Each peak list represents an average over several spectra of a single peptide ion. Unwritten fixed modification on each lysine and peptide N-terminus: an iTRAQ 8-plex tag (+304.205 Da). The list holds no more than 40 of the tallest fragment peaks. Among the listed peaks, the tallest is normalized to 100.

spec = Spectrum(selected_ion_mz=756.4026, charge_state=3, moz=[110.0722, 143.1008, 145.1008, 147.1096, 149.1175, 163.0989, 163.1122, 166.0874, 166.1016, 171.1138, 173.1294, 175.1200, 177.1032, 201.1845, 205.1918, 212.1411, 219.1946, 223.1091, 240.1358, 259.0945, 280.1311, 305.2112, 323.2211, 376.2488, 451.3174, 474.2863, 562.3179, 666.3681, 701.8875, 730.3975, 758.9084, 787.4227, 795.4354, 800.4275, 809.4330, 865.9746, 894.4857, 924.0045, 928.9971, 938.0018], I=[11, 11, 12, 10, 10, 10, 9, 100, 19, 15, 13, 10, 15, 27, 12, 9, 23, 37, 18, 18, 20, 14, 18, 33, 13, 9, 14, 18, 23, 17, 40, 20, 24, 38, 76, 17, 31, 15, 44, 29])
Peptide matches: {"AGSATVRPTEGAGGTLGSLGGF": "99%"}
Protein: Outer membrane protein W (ompW, P0A915); Protein positions: 31-52; Species: Escherichia coli; Residues whose order the peaks leave open: G2-R7, P8-G11
Peak assignments: y1 (166.09), int(LG) (171.11), y2 (223.11), y3 (280.13), cleaved tag (305.21), b1 (376.25), b7^2 (474.29), b11^2 (666.37), b12^2 (701.89), b13^2 (730.40), b14^2 (758.91), b15-18^2 (800.43), b15^2 (809.43), b16^2 (865.97), b17^2 (894.49), b18-18^2 (929.00), b18^2 (938.00)

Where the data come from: Sample organism: Escherichia coli. Frag. method: HCD.